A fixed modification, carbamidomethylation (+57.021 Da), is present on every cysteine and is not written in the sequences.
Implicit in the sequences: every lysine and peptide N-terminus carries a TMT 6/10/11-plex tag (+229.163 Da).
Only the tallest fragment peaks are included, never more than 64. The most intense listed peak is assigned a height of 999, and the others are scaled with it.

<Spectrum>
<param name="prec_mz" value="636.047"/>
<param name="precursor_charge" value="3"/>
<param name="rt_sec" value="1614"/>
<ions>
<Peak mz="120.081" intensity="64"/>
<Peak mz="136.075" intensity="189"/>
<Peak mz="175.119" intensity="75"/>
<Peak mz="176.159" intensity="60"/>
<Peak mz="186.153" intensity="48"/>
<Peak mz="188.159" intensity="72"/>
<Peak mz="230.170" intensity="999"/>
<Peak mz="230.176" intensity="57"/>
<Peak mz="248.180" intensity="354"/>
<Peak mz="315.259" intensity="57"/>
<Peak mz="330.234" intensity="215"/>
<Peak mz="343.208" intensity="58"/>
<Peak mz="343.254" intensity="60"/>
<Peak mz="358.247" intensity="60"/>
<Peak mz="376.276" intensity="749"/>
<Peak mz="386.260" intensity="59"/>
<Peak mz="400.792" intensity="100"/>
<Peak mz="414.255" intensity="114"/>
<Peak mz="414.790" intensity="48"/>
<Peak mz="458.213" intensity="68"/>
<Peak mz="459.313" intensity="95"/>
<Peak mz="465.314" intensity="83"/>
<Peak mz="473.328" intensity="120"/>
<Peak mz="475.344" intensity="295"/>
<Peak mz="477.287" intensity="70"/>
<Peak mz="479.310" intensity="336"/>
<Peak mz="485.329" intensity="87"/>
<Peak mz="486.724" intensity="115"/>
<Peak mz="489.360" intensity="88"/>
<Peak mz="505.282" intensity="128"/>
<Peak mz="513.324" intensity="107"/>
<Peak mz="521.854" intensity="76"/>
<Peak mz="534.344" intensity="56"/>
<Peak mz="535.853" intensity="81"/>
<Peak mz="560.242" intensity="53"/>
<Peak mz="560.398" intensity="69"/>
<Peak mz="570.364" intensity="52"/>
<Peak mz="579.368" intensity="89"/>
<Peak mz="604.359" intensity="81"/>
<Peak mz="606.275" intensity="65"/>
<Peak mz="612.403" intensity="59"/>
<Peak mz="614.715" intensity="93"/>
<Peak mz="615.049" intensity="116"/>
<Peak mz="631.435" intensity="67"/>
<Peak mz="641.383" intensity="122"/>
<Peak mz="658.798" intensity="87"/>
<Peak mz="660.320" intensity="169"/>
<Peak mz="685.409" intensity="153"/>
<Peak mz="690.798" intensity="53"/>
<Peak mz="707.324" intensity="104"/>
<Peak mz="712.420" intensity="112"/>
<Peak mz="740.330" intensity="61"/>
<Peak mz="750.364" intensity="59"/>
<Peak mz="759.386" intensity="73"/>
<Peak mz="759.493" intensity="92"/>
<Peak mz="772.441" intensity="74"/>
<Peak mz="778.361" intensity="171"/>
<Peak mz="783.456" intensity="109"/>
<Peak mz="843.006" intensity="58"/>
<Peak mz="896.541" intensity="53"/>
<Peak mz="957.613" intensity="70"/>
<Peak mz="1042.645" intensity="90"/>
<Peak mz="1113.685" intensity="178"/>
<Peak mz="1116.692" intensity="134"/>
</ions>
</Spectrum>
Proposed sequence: KAGLELSPEM[+15.9949]K
Certainty: 0.98
PTMs: oxidation on M10
Matched intensity: 38%
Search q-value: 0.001
Protein: Calbindin (Calb1, P07171)
Observed mass: 1905.119 Da
Residues whose order the peaks leave open: K1-G3, P8-M10
Matched peaks:
230.17 tag ion
358.25 b3(2+)
376.28 y1
414.79 b4(2+)
459.31 y2-CH4SO
479.31 b5(2+)
535.85 b6(2+)
570.36 b7-H2O(2+)
579.37 b7(2+)
614.72 p-CH4SO(3+)
615.05 p-CH4SO(3+) isotope
685.41 y4-CH4SO
772.44 y5-CH4SO
957.61 b5

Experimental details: Sample from Rattus norvegicus. The sample: material: whole brain. Peptides were produced with trypsin as the protease. Which instrument and fragmentation? Orbitrap Fusion and HCD.